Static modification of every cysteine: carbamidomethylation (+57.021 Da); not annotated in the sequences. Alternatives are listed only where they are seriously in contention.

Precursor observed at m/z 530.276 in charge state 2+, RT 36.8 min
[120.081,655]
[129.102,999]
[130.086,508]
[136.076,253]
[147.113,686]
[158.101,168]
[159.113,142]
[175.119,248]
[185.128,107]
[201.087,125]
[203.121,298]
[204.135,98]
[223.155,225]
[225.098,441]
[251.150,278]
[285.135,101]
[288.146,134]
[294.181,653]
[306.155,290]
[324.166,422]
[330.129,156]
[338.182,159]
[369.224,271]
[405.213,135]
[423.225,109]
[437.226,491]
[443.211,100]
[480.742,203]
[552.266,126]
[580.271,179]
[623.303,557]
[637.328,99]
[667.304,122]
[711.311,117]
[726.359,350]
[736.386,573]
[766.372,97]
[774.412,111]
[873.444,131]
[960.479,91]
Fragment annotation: 120.081 (F immonium) | 129.102 (y1-H2O) | 130.086 (y1-NH3) | 147.113 (y1) | 159.113 (a2) | 185.128 (internal-LA) | 201.087 (internal-AE) | 223.155 (internal-HL-CO) | 225.098 (internal-SH) | 251.150 (internal-HL) | 294.181 (y2) | 306.155 (b3-H2O) | 324.166 (b3) | 330.129 (internal-AEE) | 338.182 (internal-SHL) | 405.213 (y3-H2O) | 423.225 (y3) | 437.226 (y7 2+) | 443.211 (internal-LAEE) | 480.742 (y8 2+) | 552.266 (y4) | 623.303 (y5) | 637.328 (b6) | 736.386 (y6) | 766.372 (b7) | 873.444 (y7) | 960.479 (y8)
Peptide: VSHLAEEFK
ID confidence: confident, 99%
PTMs: none
Explained intensity: 78%
Cleavages seen: 8 of 8
Observed mass: 1058.537 Da
Specificity: one end was not made by the enzyme

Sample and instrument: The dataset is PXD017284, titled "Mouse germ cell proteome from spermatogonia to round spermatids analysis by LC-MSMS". Organism of origin: Mus musculus. Experimental condition: material: male germ cells; time: round spermatids; fraction: fraction 1. The digesting enzyme was trypsin. Recorded with HCD fragmentation (instrument: Q Exactive HF).